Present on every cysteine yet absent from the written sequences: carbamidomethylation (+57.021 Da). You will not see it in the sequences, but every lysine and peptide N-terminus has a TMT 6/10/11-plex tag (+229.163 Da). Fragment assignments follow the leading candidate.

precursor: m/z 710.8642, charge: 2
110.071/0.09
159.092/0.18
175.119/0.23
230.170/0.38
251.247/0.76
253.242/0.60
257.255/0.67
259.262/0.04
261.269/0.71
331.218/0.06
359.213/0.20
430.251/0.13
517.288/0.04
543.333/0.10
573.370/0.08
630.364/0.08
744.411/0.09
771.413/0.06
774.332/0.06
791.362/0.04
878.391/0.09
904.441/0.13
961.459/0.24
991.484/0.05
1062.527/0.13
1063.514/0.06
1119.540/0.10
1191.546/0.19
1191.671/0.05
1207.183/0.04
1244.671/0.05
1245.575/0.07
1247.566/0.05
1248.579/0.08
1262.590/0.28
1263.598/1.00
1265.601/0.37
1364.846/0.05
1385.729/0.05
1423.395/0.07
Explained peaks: 175.119 y1 | 517.288 y4 | 791.362 y6 | 878.391 y7 | 991.484 y8 | 359.213 b1 | 430.251 b2 | 543.333 b3 | 630.364 b4 | 744.411 b5 | 904.441 b6 | 961.459 b7 | 774.332 y6-NH3 | 331.218 a1 | 159.092 Imm-W | 230.170 intact tag
Best candidate: EAISNCGWVR (confidence 0.99)
Formula: C58[13C]4H98N17[15N]O18S
Calculated mass: 1419.7132 Da
Matched intensity: 27%
Cleavages seen: 8 of 9
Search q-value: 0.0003

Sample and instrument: Source organism: Mytilus galloprovincialis. Sample details: run type: fraction series; material: gills; mixed conditions: control, solvent control (acetone) and TDCPP 10 µg/L at 7 and 28 days; extract: high pH reversed-phase peptide fraction; fraction: fraction 5. Proteins were proteolysed with trypsin. Spectra were acquired on LTQ Orbitrap Elite.